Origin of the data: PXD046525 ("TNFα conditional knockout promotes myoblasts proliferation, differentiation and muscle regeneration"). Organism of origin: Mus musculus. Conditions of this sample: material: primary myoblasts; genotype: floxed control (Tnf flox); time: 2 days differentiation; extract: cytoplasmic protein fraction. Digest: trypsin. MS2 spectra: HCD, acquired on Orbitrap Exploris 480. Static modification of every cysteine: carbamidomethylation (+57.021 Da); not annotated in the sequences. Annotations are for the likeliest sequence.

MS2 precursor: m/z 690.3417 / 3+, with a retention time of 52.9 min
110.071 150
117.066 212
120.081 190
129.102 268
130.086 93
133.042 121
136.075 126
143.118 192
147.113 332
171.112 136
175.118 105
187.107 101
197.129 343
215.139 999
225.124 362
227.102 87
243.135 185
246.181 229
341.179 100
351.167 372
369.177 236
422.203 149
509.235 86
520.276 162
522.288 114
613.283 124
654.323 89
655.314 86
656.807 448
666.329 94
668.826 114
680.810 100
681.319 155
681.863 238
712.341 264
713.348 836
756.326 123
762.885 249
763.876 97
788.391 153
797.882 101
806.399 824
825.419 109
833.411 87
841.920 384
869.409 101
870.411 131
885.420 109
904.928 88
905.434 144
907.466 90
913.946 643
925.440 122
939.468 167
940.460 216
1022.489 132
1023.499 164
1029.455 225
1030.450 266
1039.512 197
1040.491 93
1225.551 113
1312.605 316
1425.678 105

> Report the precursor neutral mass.
Neutral mass = 3 × (m/z − 1.00728) = 2068.003 Da.

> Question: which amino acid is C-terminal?
Lysine (K).

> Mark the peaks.
  215.139 a2
  713.348 y11^2
  806.399 y13^2
  913.946 y16^2
  656.807 y10^2
  841.920 y14^2
  225.124 b2-18
  147.113 y1
  1312.605 y10
  129.102 y1-18
  762.885 y12^2
  369.177 b4-18
  246.181 y2
  1039.512 y8
  143.118 int(LG-28)
  120.081 immonium F
  243.135 b2
  1023.499 y8-17 isotope
  788.391 y6
  110.071 immonium H
  905.434 y16-17^2
  171.112 int(LG)
  1022.489 y8-17
  613.283 y9^2
  925.440 y7
  522.288 y4
  1225.551 y9
  885.420 y15^2
  1425.678 y11
  797.882 y13-17^2
  187.107 int(SV)
  130.086 y1-17
  904.928 y16-18^2
  833.411 y14-17^2

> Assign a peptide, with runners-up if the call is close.
ELGSASVISWNHHEFEVK
Conf.: 0.99
Likely co-fragmented peptide: HFIEQGINVCLCQSYAK, charge 3, m/z 689.67; its peaks: b6 712.341, b7 825.419, b8 939.468, y8 1029.455